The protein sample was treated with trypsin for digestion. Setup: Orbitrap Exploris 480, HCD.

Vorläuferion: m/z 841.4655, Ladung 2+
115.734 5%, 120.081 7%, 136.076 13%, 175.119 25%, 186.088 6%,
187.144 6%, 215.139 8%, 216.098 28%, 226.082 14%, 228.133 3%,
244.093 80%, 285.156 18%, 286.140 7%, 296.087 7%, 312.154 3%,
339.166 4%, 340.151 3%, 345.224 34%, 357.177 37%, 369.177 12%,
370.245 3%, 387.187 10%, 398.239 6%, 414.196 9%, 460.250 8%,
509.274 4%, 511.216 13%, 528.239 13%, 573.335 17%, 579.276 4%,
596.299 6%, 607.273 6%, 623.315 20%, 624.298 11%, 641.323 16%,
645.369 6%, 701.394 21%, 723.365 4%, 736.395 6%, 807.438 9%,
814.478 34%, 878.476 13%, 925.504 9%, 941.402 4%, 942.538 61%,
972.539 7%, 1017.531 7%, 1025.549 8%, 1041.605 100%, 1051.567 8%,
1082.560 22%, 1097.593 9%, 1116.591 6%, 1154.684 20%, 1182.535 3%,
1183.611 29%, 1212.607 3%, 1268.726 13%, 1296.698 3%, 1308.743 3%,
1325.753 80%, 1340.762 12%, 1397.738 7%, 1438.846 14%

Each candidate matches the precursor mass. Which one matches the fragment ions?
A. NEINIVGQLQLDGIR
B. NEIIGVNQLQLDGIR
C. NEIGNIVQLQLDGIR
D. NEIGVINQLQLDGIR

C
The number of matched b and y ions is 11 for A, 11 for B, 17 for C and 13 for D.

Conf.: confident, 99%
Assignments: 175.119 = y1, 216.098 = a2, 226.082 = b2-H2O, 228.133 = int. NI, 244.093 = b2, 285.156 = int. IGN, 286.140 = int. LDG, 339.166 = b3-H2O, 340.151 = b3-NH3, 345.224 = y3, 357.177 = b3, 398.239 = int. IGNI, 414.196 = b4, 460.250 = y4, 511.216 = b5-NH3, 528.239 = b5, 573.335 = y5, 623.315 = b6-H2O, 624.298 = b6-NH3, 641.323 = b6, 701.394 = y6, 723.365 = b7-NH3, 814.478 = y7, 925.504 = y8-NH3, 942.538 = y8, 1041.605 = y9, 1154.684 = y10, 1268.726 = y11, 1325.753 = y12, 1438.846 = y13